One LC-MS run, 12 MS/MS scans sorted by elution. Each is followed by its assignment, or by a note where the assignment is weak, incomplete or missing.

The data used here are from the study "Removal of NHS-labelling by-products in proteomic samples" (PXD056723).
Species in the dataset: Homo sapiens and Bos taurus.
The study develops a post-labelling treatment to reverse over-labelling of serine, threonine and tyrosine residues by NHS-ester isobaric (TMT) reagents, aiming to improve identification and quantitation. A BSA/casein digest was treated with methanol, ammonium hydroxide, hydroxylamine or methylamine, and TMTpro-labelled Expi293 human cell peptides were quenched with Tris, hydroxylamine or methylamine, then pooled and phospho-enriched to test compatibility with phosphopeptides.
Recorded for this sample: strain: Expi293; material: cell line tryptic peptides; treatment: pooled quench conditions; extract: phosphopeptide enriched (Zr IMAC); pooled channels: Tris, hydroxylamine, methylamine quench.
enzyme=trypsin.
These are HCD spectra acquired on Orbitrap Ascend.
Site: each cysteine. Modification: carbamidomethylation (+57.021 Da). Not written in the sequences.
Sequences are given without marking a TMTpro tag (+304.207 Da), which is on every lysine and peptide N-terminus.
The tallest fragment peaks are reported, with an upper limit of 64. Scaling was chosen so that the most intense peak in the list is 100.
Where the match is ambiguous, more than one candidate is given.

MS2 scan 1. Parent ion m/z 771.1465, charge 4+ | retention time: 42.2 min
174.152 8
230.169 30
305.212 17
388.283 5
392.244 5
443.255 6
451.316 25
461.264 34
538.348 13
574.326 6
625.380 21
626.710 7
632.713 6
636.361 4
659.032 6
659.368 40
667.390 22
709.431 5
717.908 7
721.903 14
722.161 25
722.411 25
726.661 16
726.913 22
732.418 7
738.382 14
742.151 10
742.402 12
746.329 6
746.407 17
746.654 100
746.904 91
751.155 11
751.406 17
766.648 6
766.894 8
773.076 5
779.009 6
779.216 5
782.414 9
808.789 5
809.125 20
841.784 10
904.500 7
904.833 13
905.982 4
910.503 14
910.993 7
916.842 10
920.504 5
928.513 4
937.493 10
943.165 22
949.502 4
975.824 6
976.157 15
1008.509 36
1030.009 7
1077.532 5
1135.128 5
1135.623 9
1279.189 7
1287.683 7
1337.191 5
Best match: SS[+79.9663]PAKKESVS[+79.9663]PEDSEK
Confidence in the match: probable
Alternatives: SSPAKKES[+79.9663]VS[+79.9663]PEDSEK, unlikely
The site of the modification is ambiguous.
What each peak is (best match):
* 305.212 = cleaved tag
* 392.244 = b1
* 451.316 = y1
* 461.264 = b2-H3PO4
* 574.326 = b7(3+)
* 636.361 = b9(3+)
* 667.390 = y3
* 746.654 = precursor-H3PO4(4+)
* 746.904 = precursor-H3PO4(4+) 13C
* 766.648 = precursor-H2O(4+)
* 766.894 = precursor-NH3(4+)
* 782.414 = y4
* 841.784 = y14(3+)
* 904.500 = b8(2+)
* 1008.509 = y6
* 1077.532 = y7-H3PO4

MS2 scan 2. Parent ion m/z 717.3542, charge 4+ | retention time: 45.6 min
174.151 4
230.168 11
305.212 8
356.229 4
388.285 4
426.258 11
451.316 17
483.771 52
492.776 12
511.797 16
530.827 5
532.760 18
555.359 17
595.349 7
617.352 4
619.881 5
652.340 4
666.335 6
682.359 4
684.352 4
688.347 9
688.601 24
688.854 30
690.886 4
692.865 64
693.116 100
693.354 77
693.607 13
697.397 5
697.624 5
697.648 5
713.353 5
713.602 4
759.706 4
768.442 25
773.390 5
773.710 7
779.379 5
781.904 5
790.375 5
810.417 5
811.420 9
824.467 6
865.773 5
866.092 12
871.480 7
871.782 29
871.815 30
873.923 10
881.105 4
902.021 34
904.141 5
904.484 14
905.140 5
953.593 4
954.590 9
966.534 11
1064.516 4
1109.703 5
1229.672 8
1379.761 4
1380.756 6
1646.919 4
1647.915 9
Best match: RGLLYDS[+79.9663]DEEDEERPARK
Confidence in the match: probable
Alternatives: nothing close
What each peak is:
* 305.212 = cleaved tag
* 451.316 = y1
* 511.797 = b6(2+)
* 530.827 = y6(2+)
* 595.349 = y7(2+)
* 692.865 = precursor-H3PO4(4+)
* 693.116 = precursor-H3PO4(4+) 13C
* 773.390 = y10-NH3(2+)
* 781.904 = y10(2+)
* 790.375 = b11-H3PO4(2+)
* 873.923 = y12-H3PO4(2+)

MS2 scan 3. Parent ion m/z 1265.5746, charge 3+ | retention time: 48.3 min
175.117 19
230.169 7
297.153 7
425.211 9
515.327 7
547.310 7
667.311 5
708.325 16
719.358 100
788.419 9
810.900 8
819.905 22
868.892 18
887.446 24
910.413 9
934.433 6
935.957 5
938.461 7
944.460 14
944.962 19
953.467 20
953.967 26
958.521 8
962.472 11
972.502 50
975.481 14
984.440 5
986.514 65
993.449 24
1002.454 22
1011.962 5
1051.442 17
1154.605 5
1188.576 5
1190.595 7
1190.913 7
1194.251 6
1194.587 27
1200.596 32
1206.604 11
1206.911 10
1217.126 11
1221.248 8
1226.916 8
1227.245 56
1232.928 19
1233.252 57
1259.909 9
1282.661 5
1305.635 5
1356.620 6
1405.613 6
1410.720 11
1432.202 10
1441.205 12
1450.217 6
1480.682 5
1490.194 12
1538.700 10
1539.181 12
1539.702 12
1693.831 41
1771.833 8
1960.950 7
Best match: GGQGDPAVPAQQPADPST[+79.9663]PERQSS[+79.9663]PSGSEQLVR
Confidence in the match: likely
Alternatives: GGQGDPAVPAQQPADPST[+79.9663]PERQS[+79.9663]SPSGSEQLVR, unlikely
The site of the modification is ambiguous.
What each peak is (best match):
* 175.117 = y1
* 297.153 = internal-PAQ
* 425.211 = internal-PAQQ
* 515.327 = y4
* 547.310 = b3
* 719.358 = b5
* 788.419 = y7
* 819.905 = y15-H3PO4(2+)
* 868.892 = y15(2+)
* 887.446 = b7
* 910.413 = y16-H3PO4(2+)
* 958.521 = a8
* 972.502 = y9
* 986.514 = b8
* 1002.454 = y18-H3PO4(2+)
* 1051.442 = y18(2+)
* 1154.605 = b10
* 1282.661 = b11
* 1410.720 = b12
* 1693.831 = b15
* 1960.950 = b18-H3PO4

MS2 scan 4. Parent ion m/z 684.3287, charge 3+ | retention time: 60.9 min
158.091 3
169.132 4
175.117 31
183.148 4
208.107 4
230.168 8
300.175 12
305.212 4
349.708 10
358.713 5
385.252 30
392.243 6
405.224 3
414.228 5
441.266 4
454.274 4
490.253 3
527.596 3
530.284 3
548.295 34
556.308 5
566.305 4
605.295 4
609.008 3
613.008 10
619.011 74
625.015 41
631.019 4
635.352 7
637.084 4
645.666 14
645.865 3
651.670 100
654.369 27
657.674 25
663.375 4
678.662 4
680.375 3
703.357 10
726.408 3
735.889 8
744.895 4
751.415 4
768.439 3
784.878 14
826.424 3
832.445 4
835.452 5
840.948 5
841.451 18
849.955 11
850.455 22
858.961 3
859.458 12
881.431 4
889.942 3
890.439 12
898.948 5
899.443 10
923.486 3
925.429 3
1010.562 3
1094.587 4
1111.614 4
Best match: SSS[+79.9663]PVTELASRS[+79.9663]PIR
Confidence in the match: probable
Alternatives: SS[+79.9663]SPVTELASRS[+79.9663]PIR, unlikely
The site of the modification is ambiguous.
What each peak is (best match):
* 158.091 = y1-NH3
* 175.117 = y1
* 305.212 = cleaved tag
* 385.252 = y3
* 392.243 = b1
* 441.266 = y8-H3PO4(2+)
* 454.274 = y4-H3PO4
* 490.253 = y8(2+)
* 548.295 = b3-H3PO4
* 556.308 = y10-H3PO4(2+)
* 605.295 = y10(2+)
* 651.670 = precursor-H3PO4(3+)
* 654.369 = y12-H3PO4(2+)
* 703.357 = y12(2+)
* 768.439 = y7-H3PO4
* 784.878 = b12-H3PO4(2+)
* 889.942 = b14-H3PO4(2+)
* 925.429 = b6-H2O
* 1010.562 = y9-H3PO4
* 1111.614 = y10-H3PO4

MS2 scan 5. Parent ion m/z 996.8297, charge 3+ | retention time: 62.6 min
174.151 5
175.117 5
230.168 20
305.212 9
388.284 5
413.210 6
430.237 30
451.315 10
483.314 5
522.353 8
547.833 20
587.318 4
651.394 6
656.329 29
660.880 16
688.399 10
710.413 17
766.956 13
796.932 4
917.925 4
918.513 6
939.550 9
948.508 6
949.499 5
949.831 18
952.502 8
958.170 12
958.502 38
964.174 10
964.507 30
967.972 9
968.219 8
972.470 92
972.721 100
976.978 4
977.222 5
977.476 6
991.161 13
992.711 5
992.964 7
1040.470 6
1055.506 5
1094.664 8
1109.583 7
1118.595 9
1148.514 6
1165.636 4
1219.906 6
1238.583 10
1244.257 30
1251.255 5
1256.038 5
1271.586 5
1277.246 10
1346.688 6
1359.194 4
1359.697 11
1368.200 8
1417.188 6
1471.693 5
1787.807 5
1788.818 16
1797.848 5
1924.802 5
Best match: EKVEPEVLSTDTQTS[+79.9663]PEPGTR
Confidence in the match: likely
Alternatives: EKVEPEVLSTDT[+79.9663]QTSPEPGTR, unlikely; EKVEPEVLSTDTQT[+79.9663]SPEPGTR, unlikely
The site of the modification is ambiguous.
What each peak is (best match):
* 175.117 = y1
* 305.212 = cleaved tag
* 413.210 = y4-NH3
* 430.237 = y4
* 483.314 = b3(2+)
* 547.833 = b4(2+)
* 656.329 = y6
* 660.880 = b6(2+)
* 710.413 = b7(2+)
* 766.956 = b8(2+)
* 918.513 = b11(2+)
* 964.174 = precursor-H3PO4(3+)
* 964.507 = precursor-H3PO4(3+) 13C
* 991.161 = precursor-NH3(3+)
* 1055.506 = y10-H3PO4
* 1094.664 = b4
* 1471.693 = y14-H3PO4

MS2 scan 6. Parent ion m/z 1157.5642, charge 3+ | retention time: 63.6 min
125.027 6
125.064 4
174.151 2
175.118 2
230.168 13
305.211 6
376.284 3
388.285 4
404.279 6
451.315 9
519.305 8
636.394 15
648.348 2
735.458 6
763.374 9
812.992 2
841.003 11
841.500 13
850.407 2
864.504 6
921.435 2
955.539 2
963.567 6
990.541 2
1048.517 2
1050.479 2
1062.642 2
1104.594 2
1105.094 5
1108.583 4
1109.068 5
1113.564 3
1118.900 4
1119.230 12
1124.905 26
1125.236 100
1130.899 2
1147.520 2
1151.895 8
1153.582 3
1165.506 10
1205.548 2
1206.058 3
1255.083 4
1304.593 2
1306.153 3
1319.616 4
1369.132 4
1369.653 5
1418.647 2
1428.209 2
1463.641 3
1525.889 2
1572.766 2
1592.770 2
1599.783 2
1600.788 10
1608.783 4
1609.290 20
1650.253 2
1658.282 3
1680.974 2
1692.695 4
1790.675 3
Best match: VDEDSAEDTQS[+79.9663]NDGKEVVEVGQK
Confidence in the match: likely
Alternatives: VDEDSAEDT[+79.9663]QSNDGKEVVEVGQK, unlikely
The site of the modification is ambiguous.
What each peak is (best match):
* 305.211 = cleaved tag
* 376.284 = a1
* 404.279 = b1
* 451.315 = y1
* 519.305 = b2
* 636.394 = y3
* 648.348 = b3
* 735.458 = y4
* 763.374 = b4
* 841.003 = y10(2+)
* 841.500 = y10(2+) 13C
* 850.407 = b5
* 864.504 = y5
* 921.435 = b6
* 955.539 = y12(2+)
* 963.567 = y6
* 1050.479 = b7
* 1062.642 = y7
* 1104.594 = y15-H3PO4(2+)
* 1105.094 = y15-H3PO4(2+) 13C
* 1124.905 = precursor-H3PO4(3+)
* 1125.236 = precursor-H3PO4(3+) 13C
* 1151.895 = precursor-NH3(3+)
* 1153.582 = y15(2+)
* 1165.506 = b8
* 1205.548 = b17-H3PO4(2+)
* 1206.058 = b17-H3PO4(2+) 13C
* 1255.083 = b18-H3PO4(2+)
* 1319.616 = b19-H3PO4(2+)
* 1463.641 = b11-H3PO4
* 1680.974 = y10
* 1692.695 = b13-H3PO4
* 1790.675 = b13

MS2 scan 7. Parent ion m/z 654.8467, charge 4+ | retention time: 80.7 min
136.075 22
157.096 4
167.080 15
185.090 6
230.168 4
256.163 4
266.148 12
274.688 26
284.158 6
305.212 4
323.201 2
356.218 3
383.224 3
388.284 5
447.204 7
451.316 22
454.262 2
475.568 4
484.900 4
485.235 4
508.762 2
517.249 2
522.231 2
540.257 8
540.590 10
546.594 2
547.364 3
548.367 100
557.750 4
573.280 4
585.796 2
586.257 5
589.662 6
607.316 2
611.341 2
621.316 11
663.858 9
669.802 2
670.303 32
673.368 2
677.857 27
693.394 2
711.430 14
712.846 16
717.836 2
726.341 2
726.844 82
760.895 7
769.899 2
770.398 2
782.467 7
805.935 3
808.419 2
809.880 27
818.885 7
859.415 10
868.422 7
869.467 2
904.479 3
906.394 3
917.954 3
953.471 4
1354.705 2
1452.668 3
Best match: RYS[+79.9663]DHAGPAIPSVVAYPK
Confidence in the match: confident
Alternatives: nothing close
What each peak is:
* 136.075 = Y immonium
* 157.096 = internal-PS-CO
* 167.080 = internal-PS-H2O
* 185.090 = internal-PS
* 266.148 = internal-PSV-H2O
* 274.688 = y2(2+)
* 284.158 = internal-PSV
* 305.212 = cleaved tag
* 356.218 = y3(2+)
* 383.224 = y4-NH3(2+)
* 447.204 = b9(3+)
* 451.316 = y1
* 454.262 = internal-PSVVA
* 484.900 = b10(3+)
* 485.235 = b10(3+) 13C
* 508.762 = b6-H3PO4(2+)
* 517.249 = b11(3+)
* 522.231 = b5(2+)
* 548.367 = y2
* 557.750 = b6(2+)
* 585.796 = b8-H3PO4(2+)
* 586.257 = b7(2+)
* 621.316 = b9-H3PO4(2+)
* 670.303 = b9(2+)
* 677.857 = b10-H3PO4(2+)
* 693.394 = b3-H3PO4
* 711.430 = y3
* 717.836 = b10-H2O(2+)
* 726.844 = b10(2+)
* 769.899 = b12-H3PO4(2+)
* 770.398 = b12-H3PO4(2+) 13C
* 782.467 = y4
* 808.419 = b4-H3PO4
* 809.880 = b12-H2O(2+)
* 818.885 = b12(2+)
* 859.415 = b13-H2O(2+)
* 868.422 = b13(2+)
* 904.479 = b15-H3PO4(2+)
* 906.394 = b4
* 917.954 = b14(2+)
* 953.471 = b15(2+)
* 1354.705 = b10-H3PO4

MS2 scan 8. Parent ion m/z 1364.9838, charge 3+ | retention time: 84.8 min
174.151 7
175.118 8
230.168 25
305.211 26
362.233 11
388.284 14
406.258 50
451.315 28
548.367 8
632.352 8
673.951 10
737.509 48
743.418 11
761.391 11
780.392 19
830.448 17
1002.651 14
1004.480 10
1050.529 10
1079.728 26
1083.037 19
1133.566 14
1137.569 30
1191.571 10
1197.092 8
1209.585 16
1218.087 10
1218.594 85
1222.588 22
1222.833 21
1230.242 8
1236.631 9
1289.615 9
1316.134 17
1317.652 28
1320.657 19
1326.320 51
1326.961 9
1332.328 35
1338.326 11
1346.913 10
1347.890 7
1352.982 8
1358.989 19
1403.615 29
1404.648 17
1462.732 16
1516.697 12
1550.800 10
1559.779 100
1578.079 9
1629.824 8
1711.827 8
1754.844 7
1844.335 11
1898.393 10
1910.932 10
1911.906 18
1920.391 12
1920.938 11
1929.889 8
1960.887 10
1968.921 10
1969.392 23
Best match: TPEEGGYSYDISEKTTS[+79.9663]PPEVSGYSYEK
Confidence in the match: probable
Alternatives: nothing close
What each peak is:
* 305.211 = cleaved tag
* 406.258 = b1
* 451.315 = y1
* 632.352 = b3
* 743.418 = y3
* 761.391 = b4
* 780.392 = y11(2+)
* 830.448 = y4
* 1050.529 = y6
* 1083.037 = b14(2+)
* 1133.566 = b15(2+)
* 1137.569 = y7
* 1218.594 = b17-H3PO4(2+)
* 1236.631 = y8
* 1332.328 = precursor-H3PO4(3+)
* 1358.989 = precursor-H2O(3+)
* 1403.615 = b10
* 1462.732 = y10
* 1516.697 = b11
* 1559.779 = y11
* 1844.335 = y27(2+)

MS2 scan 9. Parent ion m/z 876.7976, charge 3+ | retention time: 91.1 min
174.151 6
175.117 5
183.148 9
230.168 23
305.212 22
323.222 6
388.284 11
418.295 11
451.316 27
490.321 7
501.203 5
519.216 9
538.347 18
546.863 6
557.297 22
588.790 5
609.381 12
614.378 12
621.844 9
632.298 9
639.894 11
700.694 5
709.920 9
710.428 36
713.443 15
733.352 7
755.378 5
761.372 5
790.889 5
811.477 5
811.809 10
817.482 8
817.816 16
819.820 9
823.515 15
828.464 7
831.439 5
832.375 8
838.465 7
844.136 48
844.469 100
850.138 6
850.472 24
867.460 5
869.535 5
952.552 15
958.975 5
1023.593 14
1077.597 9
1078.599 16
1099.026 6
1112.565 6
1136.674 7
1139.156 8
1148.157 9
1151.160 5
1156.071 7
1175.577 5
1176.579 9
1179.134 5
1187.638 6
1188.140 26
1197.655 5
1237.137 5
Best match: IEKIGEGT[+79.9663]Y[+79.9663]GVVYK
Confidence in the match: confident
Alternatives: nothing close
What each peak is:
* 305.212 = cleaved tag
* 418.295 = b1
* 451.316 = y1
* 490.321 = b3(2+)
* 538.347 = b4-NH3(2+)
* 546.863 = b4(2+)
* 614.378 = y2
* 639.894 = b6(2+)
* 709.920 = b8-H3PO4(2+)
* 713.443 = y3
* 831.439 = b9-H3PO4(2+)
* 844.136 = precursor-H3PO4(3+)
* 844.469 = precursor-H3PO4(3+) 13C
* 869.535 = y5
* 1112.565 = y6

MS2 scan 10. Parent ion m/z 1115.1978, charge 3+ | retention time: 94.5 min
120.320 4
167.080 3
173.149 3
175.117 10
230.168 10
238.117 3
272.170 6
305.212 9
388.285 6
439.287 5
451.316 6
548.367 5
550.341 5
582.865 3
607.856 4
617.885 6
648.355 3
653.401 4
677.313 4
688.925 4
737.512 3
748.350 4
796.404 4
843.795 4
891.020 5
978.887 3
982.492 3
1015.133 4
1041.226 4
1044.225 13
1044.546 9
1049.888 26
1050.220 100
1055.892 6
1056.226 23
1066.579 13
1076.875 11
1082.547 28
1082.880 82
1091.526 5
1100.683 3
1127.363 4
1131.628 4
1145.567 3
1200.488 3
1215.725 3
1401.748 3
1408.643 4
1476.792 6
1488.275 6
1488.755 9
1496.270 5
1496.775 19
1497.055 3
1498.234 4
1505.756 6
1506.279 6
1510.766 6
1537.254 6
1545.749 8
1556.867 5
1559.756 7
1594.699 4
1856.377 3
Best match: KET[+79.9663]ES[+79.9663]EAEDNLDDLEKHLR
Confidence in the match: probable
Alternatives: nothing close
What each peak is:
* 175.117 = y1
* 305.212 = cleaved tag
* 550.341 = y6(2+)
* 607.856 = y7(2+)
* 737.512 = b1
* 1082.547 = precursor-H3PO4(3+)
* 1082.880 = precursor-H3PO4(3+) 13C
* 1556.867 = y10

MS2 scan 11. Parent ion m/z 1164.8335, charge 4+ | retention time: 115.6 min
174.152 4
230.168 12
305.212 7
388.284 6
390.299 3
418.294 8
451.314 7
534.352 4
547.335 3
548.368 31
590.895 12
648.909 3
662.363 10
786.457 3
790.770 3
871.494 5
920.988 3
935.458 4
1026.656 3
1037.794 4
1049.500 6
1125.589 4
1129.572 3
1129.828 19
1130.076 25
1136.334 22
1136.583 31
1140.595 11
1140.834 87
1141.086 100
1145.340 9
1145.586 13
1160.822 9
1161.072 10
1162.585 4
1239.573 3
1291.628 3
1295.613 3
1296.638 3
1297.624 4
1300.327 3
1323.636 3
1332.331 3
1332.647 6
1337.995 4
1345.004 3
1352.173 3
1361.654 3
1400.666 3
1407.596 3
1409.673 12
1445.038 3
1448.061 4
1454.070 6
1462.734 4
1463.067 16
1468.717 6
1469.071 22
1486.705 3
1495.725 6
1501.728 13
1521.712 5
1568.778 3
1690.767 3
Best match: IEDSGENLETEPLESQDRELLDTS[+79.9663]FEDLSKPK
Confidence in the match: likely
Alternatives: IEDSGENLETEPLESQDRELLDT[+79.9663]SFEDLSKPK, unlikely; IEDSGENLETEPLES[+79.9663]QDRELLDTSFEDLSKPK, unlikely
The site of the modification is ambiguous.
What each peak is (best match):
* 305.212 = cleaved tag
* 390.299 = a1
* 418.294 = b1
* 451.314 = y1
* 534.352 = y4(2+)
* 547.335 = b2
* 548.368 = y2
* 590.895 = y5(2+)
* 662.363 = b3
* 786.457 = y8(2+)
* 871.494 = y10-H3PO4(2+)
* 935.458 = b6
* 1049.500 = b7
* 1162.585 = b8
* 1291.628 = b9
* 1332.331 = y29(3+)
* 1400.666 = b22-NH3(2+)
* 1521.712 = b11

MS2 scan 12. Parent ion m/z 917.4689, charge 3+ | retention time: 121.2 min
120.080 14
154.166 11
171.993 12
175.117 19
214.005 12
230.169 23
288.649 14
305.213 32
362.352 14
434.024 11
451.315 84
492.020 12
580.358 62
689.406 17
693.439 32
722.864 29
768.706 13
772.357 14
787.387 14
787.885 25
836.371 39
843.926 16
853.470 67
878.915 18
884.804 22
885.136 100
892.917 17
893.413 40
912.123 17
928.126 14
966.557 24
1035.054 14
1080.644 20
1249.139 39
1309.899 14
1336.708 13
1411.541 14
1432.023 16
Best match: LNRSNS[+79.9663]ELEDEILCLEK
Confidence in the match: possible
Alternatives: LNRS[+79.9663]NSELEDEILCLEK, unlikely
The site of the modification is ambiguous.
What each peak is (best match):
* 305.213 = cleaved tag
* 451.315 = y1
* 580.358 = y2
* 693.439 = y3
* 722.864 = b10-H3PO4(2+)
* 787.387 = b11-H3PO4(2+)
* 787.885 = b11-H3PO4(2+) 13C
* 836.371 = b11(2+)
* 843.926 = b12-H3PO4(2+)
* 853.470 = y4
* 884.804 = precursor-H3PO4(3+)
* 892.917 = b12(2+)
* 966.557 = y5